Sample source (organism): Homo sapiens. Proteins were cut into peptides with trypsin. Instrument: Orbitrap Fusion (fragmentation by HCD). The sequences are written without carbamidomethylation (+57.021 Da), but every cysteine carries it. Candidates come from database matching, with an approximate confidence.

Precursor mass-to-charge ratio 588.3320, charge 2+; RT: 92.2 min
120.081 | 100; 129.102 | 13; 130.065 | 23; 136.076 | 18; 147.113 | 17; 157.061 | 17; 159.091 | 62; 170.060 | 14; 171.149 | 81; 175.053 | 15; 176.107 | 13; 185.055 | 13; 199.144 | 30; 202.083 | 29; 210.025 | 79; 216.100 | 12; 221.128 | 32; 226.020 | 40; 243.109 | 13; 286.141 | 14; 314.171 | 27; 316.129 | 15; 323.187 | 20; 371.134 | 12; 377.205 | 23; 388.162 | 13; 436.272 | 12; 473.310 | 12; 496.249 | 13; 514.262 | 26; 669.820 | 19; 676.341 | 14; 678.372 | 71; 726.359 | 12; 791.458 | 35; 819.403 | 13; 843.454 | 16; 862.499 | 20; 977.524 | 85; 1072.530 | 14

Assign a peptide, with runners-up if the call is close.
VVDALGNAIDGK[Label:2H(4)] - high

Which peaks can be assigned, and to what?
323.187 -> y3, 436.272 -> y4, 678.372 -> y7, 791.458 -> y8, 862.499 -> y9, 977.524 -> y10, 199.144 -> b2, 314.171 -> b3, 171.149 -> a2, 243.109 -> internal GNA, 286.141 -> internal VDA

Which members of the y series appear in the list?
y3, y4, y7, y8, y9 and y10.

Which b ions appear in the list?
b2 and b3.

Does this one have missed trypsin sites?
The peptide contains none.